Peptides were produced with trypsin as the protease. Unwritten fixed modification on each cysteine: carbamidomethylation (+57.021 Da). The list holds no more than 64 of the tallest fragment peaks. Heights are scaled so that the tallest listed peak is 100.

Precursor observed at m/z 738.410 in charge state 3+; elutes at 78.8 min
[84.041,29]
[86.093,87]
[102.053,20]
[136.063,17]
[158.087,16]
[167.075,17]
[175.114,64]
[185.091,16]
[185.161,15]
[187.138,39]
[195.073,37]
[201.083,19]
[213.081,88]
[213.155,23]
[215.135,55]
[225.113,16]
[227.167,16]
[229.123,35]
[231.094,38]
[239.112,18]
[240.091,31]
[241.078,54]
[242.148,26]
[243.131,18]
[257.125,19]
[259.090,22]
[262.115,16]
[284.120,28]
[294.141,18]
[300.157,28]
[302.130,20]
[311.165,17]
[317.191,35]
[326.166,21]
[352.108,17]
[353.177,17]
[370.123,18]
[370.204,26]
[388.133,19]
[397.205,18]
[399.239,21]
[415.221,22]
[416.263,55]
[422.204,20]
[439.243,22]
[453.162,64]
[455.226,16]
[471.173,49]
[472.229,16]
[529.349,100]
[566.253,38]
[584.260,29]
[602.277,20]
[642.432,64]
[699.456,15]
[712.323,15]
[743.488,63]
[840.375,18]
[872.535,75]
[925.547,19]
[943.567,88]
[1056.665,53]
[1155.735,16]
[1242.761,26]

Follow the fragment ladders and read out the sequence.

Precursor neutral mass is 2212.208 Da (m/z 738.410, charge state 3+).

y-ion ladder, read starting at the C-terminus, from H2O plus a proton (19.018):
y1 175.114: +156.096 = R
y3 317.191: +142.077 = a gap consistent with A + A
y4 416.263: +99.072 = V
y5 529.349: +113.086 = L/I
y6 642.432: +113.083 = L/I
y7 743.488: +101.056 = T
y8 872.535: +129.047 = E
y9 943.567: +71.032 = A
y10 1056.665: +113.098 = L/I
y11 1155.735: +99.070 = V
y12 1242.761: +87.026 = S
MH+ minus the last y ion: 970.45 = an open gap

b-ion series, N-terminus onward, starting at 1.007 (a proton):
b2 259.090: +258.083 = a gap consistent with E + E
b3 388.133: +129.043 = E
b5 602.277: +214.144 = a gap, perhaps L/I + T

b 602.277 plus y 1242.761 differs from the neutral mass plus two protons by 369.18 = an open gap

These singly charged ions give only part of the sequence: [258.083 Da]E[214.144 Da][369.18 Da]SVLAETLLV[142.077 Da]R. Each L may be isoleucine.

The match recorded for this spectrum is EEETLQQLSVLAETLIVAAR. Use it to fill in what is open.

EE weighs 258.085, for the gap of 258.083.
TL weighs 214.132, for the gap of 214.144.
QQL weighs 369.201, for the gap of 369.18.
AA weighs 142.074, for the gap of 142.077.
Calculated mass 2212.195 Da; observed 2212.208 Da.

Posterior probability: 0.99
What each peak is:
y(1) 175.114
y(3) 317.191
y(4) 416.263
y(5) 529.349
y(6) 642.432
y(7) 743.488
y(8) 872.535
y(9) 943.567
y(10) 1056.665
y(11) 1155.735
y(12) 1242.761
b(2) 259.090
b(3) 388.133
b(5) 602.277
y(1)-NH3 158.087
y(2)-NH3 229.123
y(3)-NH3 300.157
y(4)-NH3 399.239
y(9)-H2O 925.547
b(2)-H2O 241.078
b(3)-H2O 370.123
b(4)-H2O 471.173
b(5)-H2O 584.260
b(6)-H2O 712.323
b(7)-H2O 840.375
a(1) 102.053
a(2) 231.094
internal LQ 242.148
internal QQ 257.125
internal LAET 415.221